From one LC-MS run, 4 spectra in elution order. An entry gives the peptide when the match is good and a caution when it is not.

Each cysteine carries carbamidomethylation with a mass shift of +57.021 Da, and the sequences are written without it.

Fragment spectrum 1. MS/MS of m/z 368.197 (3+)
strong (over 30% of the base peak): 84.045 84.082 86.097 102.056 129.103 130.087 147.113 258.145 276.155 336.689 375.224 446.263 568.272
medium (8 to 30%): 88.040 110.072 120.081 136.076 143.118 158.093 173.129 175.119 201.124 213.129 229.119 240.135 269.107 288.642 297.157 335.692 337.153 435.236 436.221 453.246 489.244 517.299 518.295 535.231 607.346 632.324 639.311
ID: ENKVDAAVEK (confident, 99%)
Modifications: none
Elemental formula: C46H79N13O18
Monoisotopic mass: 1101.5666 Da
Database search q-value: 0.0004
Precursor neutral mass: 1101.569 Da
Order not fixed by the main ion series: E1-V4
Peak assignments: y1 147.113; y2 276.155; y3 375.224; y4 446.263; y5 517.299; y6 632.324; y1-H2O 129.103; y1-NH3 130.087; y2-H2O 258.145; b4-H2O 453.246; b5-H2O 568.272; b6-H2O 639.311; a1 102.056; int. VE-CO 201.124; int. VE 229.119; immonium E-H2O 84.045; immonium K-NH3 84.082; immonium D 88.040

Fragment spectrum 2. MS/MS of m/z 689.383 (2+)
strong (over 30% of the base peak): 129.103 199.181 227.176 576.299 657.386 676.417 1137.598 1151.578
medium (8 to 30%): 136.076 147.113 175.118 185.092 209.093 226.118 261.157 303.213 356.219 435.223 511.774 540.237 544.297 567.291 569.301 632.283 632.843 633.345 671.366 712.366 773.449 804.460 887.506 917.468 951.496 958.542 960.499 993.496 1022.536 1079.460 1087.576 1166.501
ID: LIEAM[+15.9949]QPYLRK (confident, 99%)
Modifications: oxidation on M5
Elemental formula: C62H104N16O17S
Monoisotopic mass: 1376.7486 Da
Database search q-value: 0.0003
Precursor neutral mass: 1376.751 Da
Order not fixed by the main ion series: P7-L9
Peak assignments: y1 147.113; y2 303.213; y5 676.417; y6 804.460; y7 951.496; y8 1022.536; y8 2+ 511.774; y9 1151.578; y9 2+ 576.299; y10 2+ 632.843; b2 227.176; b3 356.219; y1-H2O 129.103; y7-CH4SO 887.506; y8-CH4SO 958.542; y9-CH4SO 2+ 544.297; y9-H2O 2+ 567.291; a2 199.181; int. QP 226.118; immonium Y 136.076; y10 2+ isotope 633.345

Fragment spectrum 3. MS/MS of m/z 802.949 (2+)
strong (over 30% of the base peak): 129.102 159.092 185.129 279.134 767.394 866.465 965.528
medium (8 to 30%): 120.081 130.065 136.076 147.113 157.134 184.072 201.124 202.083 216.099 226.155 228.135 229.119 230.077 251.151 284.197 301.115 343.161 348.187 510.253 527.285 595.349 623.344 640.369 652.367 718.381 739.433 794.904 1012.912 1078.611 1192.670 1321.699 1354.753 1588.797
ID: IHELIDPIAEDVLK (possible, 50%) or PKAETVAVVSFDTIK (unlikely, 10%)
More than one peptide fits the precursor and some of the fragments.
Precursor neutral mass: 1603.883 Da
Peak assignments, taking the likeliest candidate: y1 147.113; y12 1354.753; b2 251.151; y1-H2O 129.102

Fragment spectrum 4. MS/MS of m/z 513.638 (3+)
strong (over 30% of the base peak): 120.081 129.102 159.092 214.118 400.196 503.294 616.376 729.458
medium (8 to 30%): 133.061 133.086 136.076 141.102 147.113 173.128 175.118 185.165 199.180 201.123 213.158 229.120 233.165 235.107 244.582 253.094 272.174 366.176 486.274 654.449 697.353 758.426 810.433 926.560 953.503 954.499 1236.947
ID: DIKPENILLNITR (probable, 95%)
Modifications: none
Elemental formula: C68H119N19O21
Monoisotopic mass: 1537.8828 Da
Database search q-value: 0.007
Precursor neutral mass: 1537.892 Da
Order not fixed by the main ion series: D1-I2, K3-N6, N10-T12
Peak assignments: y1 175.118; y4 503.294; y5 616.376; y6 729.458; b2 229.120; b6 697.353; b7 810.433; y4-NH3 486.274; a2 201.123

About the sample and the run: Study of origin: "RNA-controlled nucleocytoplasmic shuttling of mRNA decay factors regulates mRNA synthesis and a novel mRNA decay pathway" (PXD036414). Sample source (organism): Saccharomyces cerevisiae. Recorded for this sample: treatment: anti-FLAG pull-down (bait Xrn1-FLAG); extract: SDS-PAGE in-gel tryptic digest. Digestion: trypsin. Acquisition: HCD on Q Exactive.